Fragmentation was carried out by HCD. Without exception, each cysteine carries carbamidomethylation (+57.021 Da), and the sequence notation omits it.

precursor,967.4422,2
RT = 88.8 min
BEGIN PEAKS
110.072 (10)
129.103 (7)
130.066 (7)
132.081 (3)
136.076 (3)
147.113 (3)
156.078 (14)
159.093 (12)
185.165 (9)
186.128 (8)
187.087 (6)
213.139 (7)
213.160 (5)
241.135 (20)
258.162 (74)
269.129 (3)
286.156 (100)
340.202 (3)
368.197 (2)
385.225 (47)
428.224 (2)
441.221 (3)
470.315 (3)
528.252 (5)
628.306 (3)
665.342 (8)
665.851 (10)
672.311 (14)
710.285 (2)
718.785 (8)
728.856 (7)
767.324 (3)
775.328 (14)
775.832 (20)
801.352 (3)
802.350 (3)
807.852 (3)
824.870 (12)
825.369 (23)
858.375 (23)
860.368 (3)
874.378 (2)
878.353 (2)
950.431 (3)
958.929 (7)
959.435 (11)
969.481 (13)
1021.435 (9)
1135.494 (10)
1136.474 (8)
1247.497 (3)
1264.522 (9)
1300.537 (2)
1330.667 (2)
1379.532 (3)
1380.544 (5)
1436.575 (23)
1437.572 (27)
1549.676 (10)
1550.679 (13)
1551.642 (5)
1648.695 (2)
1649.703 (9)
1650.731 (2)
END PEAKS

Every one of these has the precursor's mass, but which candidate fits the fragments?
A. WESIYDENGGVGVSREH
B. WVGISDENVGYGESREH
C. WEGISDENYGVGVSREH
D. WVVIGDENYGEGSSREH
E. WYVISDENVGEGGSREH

WVVIGDENYGEGSSREH (D).

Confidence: high
Assigned peaks: y1 = 156.078 | y3 = 441.221 | y4 = 528.252 | y6 = 672.311 | y7 = 801.352 | y8 = 858.375 | y9 = 1021.435 | y10 = 1135.494 | y11 = 1264.522 | y12 = 1379.532 | y13 = 1436.575 | y13++ = 718.785 | y14 = 1549.676 | y14++ = 775.328 | y15 = 1648.695 | y15++ = 824.870 | b2 = 286.156 | b3 = 385.225 | b15++ = 825.369 | y11-NH3 = 1247.497 | y13-NH3++ = 710.285 | a2 = 258.162 | precursor-NH3++ = 958.929 | int. VI-CO = 185.165 | int. VI = 213.160 | immonium H = 110.072 | immonium Y = 136.076 | immonium W = 159.093 | y14++ iso1 = 775.832 | precursor-NH3++ iso1 = 959.435 | y13 iso1 = 1437.572 | y14 iso1 = 1550.679